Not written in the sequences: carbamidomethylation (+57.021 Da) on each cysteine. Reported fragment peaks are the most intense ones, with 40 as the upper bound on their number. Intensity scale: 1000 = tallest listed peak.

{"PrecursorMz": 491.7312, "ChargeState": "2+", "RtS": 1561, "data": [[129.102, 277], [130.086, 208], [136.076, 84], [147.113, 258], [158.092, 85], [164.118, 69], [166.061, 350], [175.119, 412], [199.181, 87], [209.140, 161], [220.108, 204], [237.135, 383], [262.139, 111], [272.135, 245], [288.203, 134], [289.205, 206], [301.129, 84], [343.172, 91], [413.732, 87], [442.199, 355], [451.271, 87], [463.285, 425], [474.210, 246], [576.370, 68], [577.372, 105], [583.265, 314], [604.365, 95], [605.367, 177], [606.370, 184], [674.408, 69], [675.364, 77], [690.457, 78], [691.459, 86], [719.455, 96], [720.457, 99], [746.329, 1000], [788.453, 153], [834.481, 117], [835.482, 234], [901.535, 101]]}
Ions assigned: 175.119 = y1 +R, 583.265 = y4 +TCF, 746.329 = y5 +Y, 442.199 = y6++ +H, 237.135 = b2 +VH, 158.092 = y1-NH3, 209.140 = a2, 136.076 = immonium Y
Best match: VHYTCFR
How sure: 0.98
PTMs: only the fixed ones | Formula: C44H63N13O11S | Precursor error: -1.2 ppm | Explained intensity: 36% | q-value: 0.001 | Measured neutral mass: 981.448 Da | Peptide ends: one end was not made by the enzyme

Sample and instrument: Recorded for this sample: organism: Metallosphaera javensis; material: whole cells; treatment: none (host monoculture). The proteins had been digested by trypsin. The mass spectrometer used was Orbitrap Exploris 480, with HCD as the fragmentation method.